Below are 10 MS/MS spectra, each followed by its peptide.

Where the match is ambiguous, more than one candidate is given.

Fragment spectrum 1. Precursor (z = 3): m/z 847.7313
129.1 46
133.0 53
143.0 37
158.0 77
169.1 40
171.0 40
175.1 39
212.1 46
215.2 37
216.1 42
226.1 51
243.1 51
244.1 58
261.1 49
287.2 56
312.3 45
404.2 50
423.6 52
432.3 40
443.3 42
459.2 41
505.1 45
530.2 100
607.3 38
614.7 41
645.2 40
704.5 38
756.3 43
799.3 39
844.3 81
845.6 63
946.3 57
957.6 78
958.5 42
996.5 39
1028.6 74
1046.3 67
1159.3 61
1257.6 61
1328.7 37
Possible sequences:
1. VGSC(cam)PTDGDGPVAAGTAALAQDAFHR - very strong
Annotation: y1 at 175.1 | y2 at 312.3 | y3 at 459.2 | y4 at 530.2 | y5 at 645.2 | y7 at 844.3 | y8 at 957.6 | y9 at 1028.6 | y12 at 1257.6 | y13 at 1328.7 | b3 at 244.1 | b4 at 404.2 | b10 at 946.3 | b13(2+) at 607.3 | b3-18 at 226.1 | a2 at 129.1 | a3 at 216.1 | y8 isotope at 958.5

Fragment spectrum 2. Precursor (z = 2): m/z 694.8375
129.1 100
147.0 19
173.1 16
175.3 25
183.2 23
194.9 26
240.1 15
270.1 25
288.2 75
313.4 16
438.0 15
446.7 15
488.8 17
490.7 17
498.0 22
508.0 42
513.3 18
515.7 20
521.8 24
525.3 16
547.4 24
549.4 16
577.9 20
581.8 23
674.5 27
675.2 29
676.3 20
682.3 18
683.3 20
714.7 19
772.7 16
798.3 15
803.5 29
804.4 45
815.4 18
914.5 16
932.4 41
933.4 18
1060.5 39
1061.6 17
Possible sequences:
1. EAQKQEEEELR - very strong
Annotation: y1 at 175.3 | y2 at 288.2 | y5 at 675.2 | y6 at 804.4 | y7 at 932.4 | y8 at 1060.5 | y2-18 at 270.1 | y7-18 at 914.5 | b2-18 at 183.2 | a2 at 173.1 | a7 at 815.4 | y7 isotope at 933.4 | y8 isotope at 1061.6

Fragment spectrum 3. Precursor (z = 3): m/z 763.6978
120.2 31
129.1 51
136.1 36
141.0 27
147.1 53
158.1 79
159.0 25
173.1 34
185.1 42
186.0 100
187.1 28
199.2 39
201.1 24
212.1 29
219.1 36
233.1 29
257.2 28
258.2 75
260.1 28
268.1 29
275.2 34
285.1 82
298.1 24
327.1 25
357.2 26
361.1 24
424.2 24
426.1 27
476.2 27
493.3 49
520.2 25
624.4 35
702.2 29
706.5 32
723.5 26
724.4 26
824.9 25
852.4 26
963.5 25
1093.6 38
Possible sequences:
1. NAVFSPSMFGSALQEVMSMQK - strong
Annotation: y1 at 147.1 | y2 at 275.2 | y4 at 493.3 | y5 at 624.4 | y6 at 723.5 | y7 at 852.4 | y9 at 1093.6 | b2 at 186.0 | b3 at 285.1 | b5(2+) at 260.1 | b10(2+) at 520.2 | y1-18 at 129.1 | y2-17 at 258.2 | y4-17 at 476.2 | b3-17 at 268.1 | a2 at 158.1 | a3 or y2-18 at 257.2 | b9-18 or y8-17 at 963.5 | imm F at 120.2

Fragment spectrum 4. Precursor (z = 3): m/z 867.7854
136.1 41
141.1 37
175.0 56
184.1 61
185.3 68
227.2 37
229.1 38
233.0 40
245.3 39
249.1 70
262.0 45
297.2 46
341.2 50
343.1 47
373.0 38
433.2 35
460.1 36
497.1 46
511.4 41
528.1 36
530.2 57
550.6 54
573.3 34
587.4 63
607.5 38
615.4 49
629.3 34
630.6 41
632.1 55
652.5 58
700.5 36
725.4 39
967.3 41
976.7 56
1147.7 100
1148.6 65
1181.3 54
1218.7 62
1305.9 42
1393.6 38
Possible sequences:
1. NNNGQTPFQVAVIAGNFELGELIR - strong
Annotation: y1 at 175.0 | y4 at 530.2 | y5 at 587.4 | y6 at 700.5 | y8 at 976.7 | y10 at 1147.7 | y11 at 1218.7 | b2 at 229.1 | b3 at 343.1 | b5 at 528.1 | b6 at 629.3 | y10 isotope at 1148.6

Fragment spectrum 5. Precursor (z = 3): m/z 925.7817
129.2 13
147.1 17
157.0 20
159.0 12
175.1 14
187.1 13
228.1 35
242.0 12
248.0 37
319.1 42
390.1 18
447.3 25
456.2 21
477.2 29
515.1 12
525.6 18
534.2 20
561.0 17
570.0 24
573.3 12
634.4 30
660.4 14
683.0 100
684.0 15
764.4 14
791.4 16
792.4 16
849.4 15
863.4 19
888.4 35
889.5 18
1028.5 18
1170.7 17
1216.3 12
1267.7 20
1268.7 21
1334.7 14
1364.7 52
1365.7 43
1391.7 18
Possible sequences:
1. VSSSSGSTAFSSAAALPPGSYASLDGTATK - strong
Annotation: y1 at 147.1 | y2 at 248.0 | y3 at 319.1 | y5 at 477.2 | y8 at 792.4 | y9 at 863.4 | y12 at 1170.7 | y13 at 1267.7 | y13(2+) at 634.4 | y14 at 1364.7 | y14(2+) at 683.0 | b2 at 187.1 | b9 at 764.4 | b10(2+) at 456.2 | a2 at 159.0 | y14 isotope at 1365.7

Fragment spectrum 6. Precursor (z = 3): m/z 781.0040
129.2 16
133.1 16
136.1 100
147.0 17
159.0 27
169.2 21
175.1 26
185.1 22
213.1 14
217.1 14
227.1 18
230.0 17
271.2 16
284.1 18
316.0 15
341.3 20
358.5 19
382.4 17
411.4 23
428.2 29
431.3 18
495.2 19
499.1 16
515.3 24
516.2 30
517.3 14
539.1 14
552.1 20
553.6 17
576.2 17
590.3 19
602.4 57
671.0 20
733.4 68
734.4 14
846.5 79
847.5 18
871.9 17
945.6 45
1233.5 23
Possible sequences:
1. APC(cam)TC(cam)GGGDNDQYVLMSSPVGR - very strong
Annotation: y1 at 175.1 | y4 at 428.2 | y5 at 515.3 | y6 at 602.4 | y7 at 733.4 | y8 at 846.5 | y9 at 945.6 | b2 at 169.2 | b5 at 590.3 | b11(2+) at 553.6 | b12 at 1233.5 | imm Y at 136.1 | y7 isotope at 734.4 | y8 isotope at 847.5

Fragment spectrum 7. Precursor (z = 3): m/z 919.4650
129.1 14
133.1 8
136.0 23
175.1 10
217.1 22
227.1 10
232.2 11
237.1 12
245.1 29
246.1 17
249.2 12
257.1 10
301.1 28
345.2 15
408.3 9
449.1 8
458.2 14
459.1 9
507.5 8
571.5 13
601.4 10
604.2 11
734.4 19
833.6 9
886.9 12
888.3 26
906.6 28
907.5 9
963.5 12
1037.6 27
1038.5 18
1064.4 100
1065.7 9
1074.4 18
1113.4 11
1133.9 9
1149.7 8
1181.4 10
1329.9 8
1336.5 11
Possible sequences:
1. DEINDALVSQKYDEVMATYILLGR - strong
Annotation: y1 at 175.1 | y2 at 232.2 | y3 at 345.2 | y4 at 458.2 | y5 at 571.5 | y6 at 734.4 | y8 at 906.6 | y9 at 1037.6 | b2 at 245.1 | b2-18 at 227.1 | a2 at 217.1 | imm Y at 136.0 | y8 isotope at 907.5 | y9 isotope at 1038.5

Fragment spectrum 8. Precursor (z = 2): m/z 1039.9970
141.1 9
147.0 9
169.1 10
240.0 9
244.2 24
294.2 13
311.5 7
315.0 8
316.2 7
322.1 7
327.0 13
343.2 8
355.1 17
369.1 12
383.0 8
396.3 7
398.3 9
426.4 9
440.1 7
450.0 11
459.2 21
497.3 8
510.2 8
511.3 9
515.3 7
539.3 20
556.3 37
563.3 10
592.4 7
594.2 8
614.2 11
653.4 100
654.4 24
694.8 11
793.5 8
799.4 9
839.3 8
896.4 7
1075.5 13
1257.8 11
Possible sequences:
1. DGAVTLAPAADEEGEPPPASGK - strong
Annotation: y1 at 147.0 | y5 at 459.2 | y6 at 556.3 | y7 at 653.4 | b3 at 244.2 | b4 at 343.2 | a4 at 315.0 | b6-18 or y6-17 at 539.3 | y7 isotope at 654.4

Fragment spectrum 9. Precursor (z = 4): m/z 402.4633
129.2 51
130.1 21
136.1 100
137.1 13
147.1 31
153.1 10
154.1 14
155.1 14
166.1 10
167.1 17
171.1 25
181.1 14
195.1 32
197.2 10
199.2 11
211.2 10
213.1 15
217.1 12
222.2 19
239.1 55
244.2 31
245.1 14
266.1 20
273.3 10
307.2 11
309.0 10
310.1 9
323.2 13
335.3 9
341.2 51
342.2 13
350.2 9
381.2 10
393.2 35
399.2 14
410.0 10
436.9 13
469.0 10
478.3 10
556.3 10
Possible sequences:
1. THPGPTPTPDHKPPK - very strong
Annotation: y1 at 147.1 | y2 at 244.2 | y3 at 341.2 | b2 at 239.1 | b4 at 393.2 | b4(2+) at 197.2 | y1-18 at 129.2 | y3-18 at 323.2 | a2 at 211.2

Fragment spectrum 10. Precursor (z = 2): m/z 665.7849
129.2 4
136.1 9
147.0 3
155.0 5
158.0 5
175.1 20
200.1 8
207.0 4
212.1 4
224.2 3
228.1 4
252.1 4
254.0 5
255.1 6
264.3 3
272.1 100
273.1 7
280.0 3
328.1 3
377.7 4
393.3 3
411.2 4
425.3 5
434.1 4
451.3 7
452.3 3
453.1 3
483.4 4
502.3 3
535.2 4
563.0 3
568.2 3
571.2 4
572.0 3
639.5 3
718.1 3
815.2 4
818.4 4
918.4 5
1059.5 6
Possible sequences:
1. NLNHC(cam)MSSDPR - strong
Annotation: y1 at 175.1 | y2 at 272.1 | b2 at 228.1 | b9 at 1059.5 | y1-17 at 158.0 | y2-17 at 255.1 | a2 at 200.1 | a4 at 451.3

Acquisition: Species: Rattus norvegicus. Protease used: trypsin. Mass spectrometer: Orbitrap Fusion. Fragment m/z values are accurate only to about 0.5.